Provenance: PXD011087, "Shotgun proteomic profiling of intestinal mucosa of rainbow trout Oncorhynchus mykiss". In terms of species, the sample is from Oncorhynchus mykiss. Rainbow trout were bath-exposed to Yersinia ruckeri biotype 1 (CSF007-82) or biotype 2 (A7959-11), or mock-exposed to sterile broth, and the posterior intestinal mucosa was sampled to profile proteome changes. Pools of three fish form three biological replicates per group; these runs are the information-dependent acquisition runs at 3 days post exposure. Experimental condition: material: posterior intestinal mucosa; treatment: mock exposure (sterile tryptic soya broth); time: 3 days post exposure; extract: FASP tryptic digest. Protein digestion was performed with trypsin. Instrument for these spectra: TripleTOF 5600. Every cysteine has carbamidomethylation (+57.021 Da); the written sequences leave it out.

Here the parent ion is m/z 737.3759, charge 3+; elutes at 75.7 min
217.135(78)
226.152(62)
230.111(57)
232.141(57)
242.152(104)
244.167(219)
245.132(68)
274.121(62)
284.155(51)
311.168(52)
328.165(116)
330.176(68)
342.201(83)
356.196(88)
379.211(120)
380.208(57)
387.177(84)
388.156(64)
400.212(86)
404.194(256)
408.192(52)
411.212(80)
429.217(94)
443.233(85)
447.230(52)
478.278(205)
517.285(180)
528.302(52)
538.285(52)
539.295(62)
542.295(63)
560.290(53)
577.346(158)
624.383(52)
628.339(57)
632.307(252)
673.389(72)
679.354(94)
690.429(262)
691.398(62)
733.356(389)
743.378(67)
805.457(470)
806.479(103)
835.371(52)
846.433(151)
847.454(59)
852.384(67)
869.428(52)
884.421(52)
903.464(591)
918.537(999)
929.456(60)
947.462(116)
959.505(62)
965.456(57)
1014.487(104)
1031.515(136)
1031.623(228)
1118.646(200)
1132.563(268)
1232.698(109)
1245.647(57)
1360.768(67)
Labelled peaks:
| m/z | ion |
|---|---|
| 244.167 | y2 +PK |
| 404.194 | y3 +C |
| 517.285 | y4 +I |
| 632.307 | y5 +D |
| 733.356 | y6 +T |
| 846.433 | y7 +L |
| 903.464 | y8 +G |
| 1031.515 | y9 +Q |
| 1132.563 | y10 +T |
| 1245.647 | y11 +I |
| 852.384 | b8 |
| 965.456 | b9 +L |
| 226.152 | y2-H2O |
| 387.177 | y3-NH3 |
| 443.233 | y8-H2O++ |
| 1014.487 | y9-NH3 |
| 274.121 | b3-H2O |
| 388.156 | b4-H2O |
| 835.371 | b8-NH3 |
| 947.462 | b9-H2O |
| 673.389 | int PFTTLI |
Best match: GFSNPFTTLITQGLTDICPK
How sure: 0.99
Modified residues: only the fixed ones
Formula: C99H156N24O31S
Error: -1.4 ppm
Intensity explained: 40%
Cleavages seen: 11 of 19
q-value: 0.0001
Residues whose order the peaks leave open: G1-T8, P19-K20